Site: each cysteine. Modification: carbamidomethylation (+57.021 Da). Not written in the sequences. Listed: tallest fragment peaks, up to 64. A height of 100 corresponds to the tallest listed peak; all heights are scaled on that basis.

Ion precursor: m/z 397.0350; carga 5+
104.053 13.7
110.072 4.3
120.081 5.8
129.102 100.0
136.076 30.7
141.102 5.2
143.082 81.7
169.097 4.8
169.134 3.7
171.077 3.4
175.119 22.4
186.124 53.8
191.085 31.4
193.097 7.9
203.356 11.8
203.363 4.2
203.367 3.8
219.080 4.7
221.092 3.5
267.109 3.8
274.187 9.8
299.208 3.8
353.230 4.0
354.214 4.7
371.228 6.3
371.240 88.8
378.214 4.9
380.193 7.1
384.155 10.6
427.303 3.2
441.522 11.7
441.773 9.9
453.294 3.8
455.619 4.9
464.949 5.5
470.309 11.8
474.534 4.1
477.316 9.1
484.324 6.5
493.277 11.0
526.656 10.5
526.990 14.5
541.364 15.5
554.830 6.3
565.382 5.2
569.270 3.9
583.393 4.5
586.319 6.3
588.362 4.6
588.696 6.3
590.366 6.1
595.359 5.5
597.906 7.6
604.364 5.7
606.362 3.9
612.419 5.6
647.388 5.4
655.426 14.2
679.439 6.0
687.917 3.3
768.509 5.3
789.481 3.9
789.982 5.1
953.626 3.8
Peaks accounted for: y1 +R = 175.119 | y2 +V = 274.187 | y3 +P = 371.240 | y3++ = 186.124 | y4 +V = 470.309 | y6 +GK = 655.426 | y7 +I = 768.509 | y9 +GK = 953.626 | y9++ = 477.316 | y10++ +K = 541.364 | y11++ +L = 597.906 | y12++ +Y = 679.439 | y12+++ = 453.294 | y14++ +GY = 789.481 | y14+++ = 526.656 | y16+++ +GK = 588.362 | b2 +SM = 219.080 | y3-H2O = 353.230 | y3-NH3 = 354.214 | a2 = 191.085 | internal GY-CO = 193.097 | internal GY = 221.092 | internal LKG = 299.208 | internal GYY = 384.155 | internal LKGK = 427.303 | immonium M = 104.053 | immonium Y = 136.076 | y14+++ isotope = 526.990 | y16+++ isotope = 588.696 | y14++ isotope = 789.982
Putative IDs: {"SMGKGYYLKGKIGKVPVR": "99%"}
Formula: C91H153N25O22S
Calculated monoisotopic mass: 1980.1343 Da
Precursor error: +2.2 ppm
Matched intensity: 53%
Source protein: Retroviral-like aspartic protease 1 (ASPRV1, Q53RT3)
Protein positions: 191-208
Organism: Homo sapiens
Measured neutral mass: 1980.139 Da

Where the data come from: Material from Homo sapiens was analysed. Dissociation method: HCD.